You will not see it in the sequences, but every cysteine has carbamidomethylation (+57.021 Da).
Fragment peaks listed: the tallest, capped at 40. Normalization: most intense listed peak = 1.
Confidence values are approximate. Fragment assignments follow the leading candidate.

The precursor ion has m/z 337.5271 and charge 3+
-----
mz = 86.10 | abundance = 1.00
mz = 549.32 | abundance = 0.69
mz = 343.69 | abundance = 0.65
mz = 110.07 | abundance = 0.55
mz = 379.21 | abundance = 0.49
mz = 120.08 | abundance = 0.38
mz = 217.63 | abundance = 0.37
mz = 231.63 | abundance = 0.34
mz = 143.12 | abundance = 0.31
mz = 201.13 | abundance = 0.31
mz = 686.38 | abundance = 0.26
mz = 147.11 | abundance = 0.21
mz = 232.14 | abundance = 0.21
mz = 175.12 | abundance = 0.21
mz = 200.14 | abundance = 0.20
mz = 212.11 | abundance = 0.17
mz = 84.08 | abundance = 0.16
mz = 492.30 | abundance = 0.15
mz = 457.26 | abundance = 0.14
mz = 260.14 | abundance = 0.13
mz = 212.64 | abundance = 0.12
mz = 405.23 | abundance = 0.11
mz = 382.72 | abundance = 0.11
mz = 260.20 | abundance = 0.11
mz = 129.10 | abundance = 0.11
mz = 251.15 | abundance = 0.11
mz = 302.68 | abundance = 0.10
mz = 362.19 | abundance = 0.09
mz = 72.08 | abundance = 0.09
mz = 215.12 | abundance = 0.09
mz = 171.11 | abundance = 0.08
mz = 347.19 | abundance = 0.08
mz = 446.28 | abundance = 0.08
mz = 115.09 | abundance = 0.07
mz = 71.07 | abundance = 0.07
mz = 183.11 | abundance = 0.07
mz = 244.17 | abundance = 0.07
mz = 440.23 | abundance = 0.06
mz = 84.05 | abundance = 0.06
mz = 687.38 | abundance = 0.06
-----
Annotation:
y1 +R: 175.12
y2 +G: 232.14
y3 +F: 379.21
y4 +L: 492.30
y5 +G: 549.32
y6 +H: 686.38
y6++: 343.69
y8++ +NL: 457.26
b2 +PN: 212.11
b4++ +LH: 231.63
b5++ +G: 260.14
y2-NH3: 215.12
y3-NH3: 362.19
GL-CO internal: 143.12
GL internal: 171.11
LH internal: 251.15
imm. L/I: 86.10
imm. H: 110.07
imm. F: 120.08
Peptide: PNLHGLFGR
Confidence: 0.99
Lower-ranked matches: none found
Modified residues: none
Elemental formula: C46H71N15O11
Calculated monoisotopic mass: 1009.5457 Da
Explained intensity: 70%
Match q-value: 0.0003
Measured neutral mass: 1009.559 Da
Specificity: one end was not made by the enzyme
Order not fixed by the main ion series: none

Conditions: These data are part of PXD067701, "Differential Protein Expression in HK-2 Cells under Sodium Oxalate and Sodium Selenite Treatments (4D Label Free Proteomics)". The sample originates from Homo sapiens. The proteins had been digested by trypsin. Fragmentation was carried out by HCD, with Q Exactive as the instrument.